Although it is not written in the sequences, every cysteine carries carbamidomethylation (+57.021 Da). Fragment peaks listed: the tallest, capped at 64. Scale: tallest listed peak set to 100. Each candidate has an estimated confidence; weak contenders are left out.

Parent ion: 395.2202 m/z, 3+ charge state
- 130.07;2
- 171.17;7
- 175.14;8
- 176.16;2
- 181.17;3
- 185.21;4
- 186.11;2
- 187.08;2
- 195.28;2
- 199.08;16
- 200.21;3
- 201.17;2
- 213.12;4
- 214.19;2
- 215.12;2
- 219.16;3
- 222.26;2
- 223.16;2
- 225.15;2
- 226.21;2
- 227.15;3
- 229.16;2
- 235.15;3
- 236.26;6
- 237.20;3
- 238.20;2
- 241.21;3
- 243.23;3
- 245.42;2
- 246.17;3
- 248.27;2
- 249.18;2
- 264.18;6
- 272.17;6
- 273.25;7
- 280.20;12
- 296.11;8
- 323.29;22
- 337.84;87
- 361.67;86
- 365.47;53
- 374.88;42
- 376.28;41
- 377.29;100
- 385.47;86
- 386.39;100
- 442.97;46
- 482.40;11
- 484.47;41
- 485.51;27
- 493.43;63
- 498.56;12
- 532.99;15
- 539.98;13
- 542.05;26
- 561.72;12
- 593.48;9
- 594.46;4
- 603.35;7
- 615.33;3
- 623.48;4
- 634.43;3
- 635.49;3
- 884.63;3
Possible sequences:
1) TPTPGHYLGLK (98%)
Calculated mass: 1182.6397 Da
Precursor error: -0.8 ppm
Explained intensity: 35%
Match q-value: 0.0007
Neutral mass: 1182.639 Da
Interpreted peaks:
361.67: y10+++
493.43: y9++
365.47: y6++
442.97: y8++
542.05: y10++
323.29: y9-H2O+++
199.08: b2+
532.99: y10-H2O++
593.48: y5+
296.11: b6++
171.17: a2+
272.17: a3+
594.46: y5+ M+1
884.63: y8+
181.17: b2-H2O+

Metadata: Sample species: Arabidopsis thaliana. The protein sample was treated with trypsin for digestion. The spectra were recorded on LTQ Orbitrap Velos. Fragment masses are of low resolution, good to about 0.5 m/z.